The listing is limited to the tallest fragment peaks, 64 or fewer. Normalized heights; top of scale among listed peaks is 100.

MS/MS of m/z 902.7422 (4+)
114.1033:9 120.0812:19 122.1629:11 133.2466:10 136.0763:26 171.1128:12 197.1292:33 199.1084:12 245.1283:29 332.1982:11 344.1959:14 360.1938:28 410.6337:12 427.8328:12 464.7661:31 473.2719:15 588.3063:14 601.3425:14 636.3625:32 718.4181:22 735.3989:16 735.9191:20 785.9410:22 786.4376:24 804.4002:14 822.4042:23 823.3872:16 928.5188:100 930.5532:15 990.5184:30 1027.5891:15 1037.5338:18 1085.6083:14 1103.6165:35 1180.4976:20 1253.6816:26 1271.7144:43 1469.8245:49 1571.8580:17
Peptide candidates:
* LAATTFISQGIPVYLFSDITPTPFVPFTVSHLK (90%)
Modifications: none | Calculated mass: 3606.9378 Da | Bond coverage: 8 of 32 | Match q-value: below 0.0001 | Observed mass: 3606.940 Da | Order not shown by the fragments: L1-I7, S8-G10, P12-I19, P21-T22, P23-F24, P26-K33
Annotation:
m/z 120.0812: F immonium
m/z 136.0763: Y immonium
m/z 171.1128: internal GI
m/z 197.1292: internal PV
m/z 199.1084: internal TP
m/z 245.1283: internal PF
m/z 344.1959: internal PFV
m/z 360.1938: internal PVY
m/z 464.7661: y8(2+)
m/z 636.3625: y11(2+)
m/z 718.4181: b7
m/z 735.3989: y13(2+)
m/z 785.9410: y14(2+)
m/z 786.4376: y14(2+)+i
m/z 928.5188: y8
m/z 990.5184: b10
m/z 1027.5891: y9
m/z 1085.6083: b11-H2O
m/z 1103.6165: b11
m/z 1253.6816: y11-H2O
m/z 1271.7144: y11
m/z 1469.8245: y13

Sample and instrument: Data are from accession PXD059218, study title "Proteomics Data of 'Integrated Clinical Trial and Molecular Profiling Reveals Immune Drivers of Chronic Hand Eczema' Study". Organism of origin: Homo sapiens. Sample details: material: skin. The proteins had been digested by trypsin. Instrument and fragmentation method: Orbitrap Exploris 480, HCD.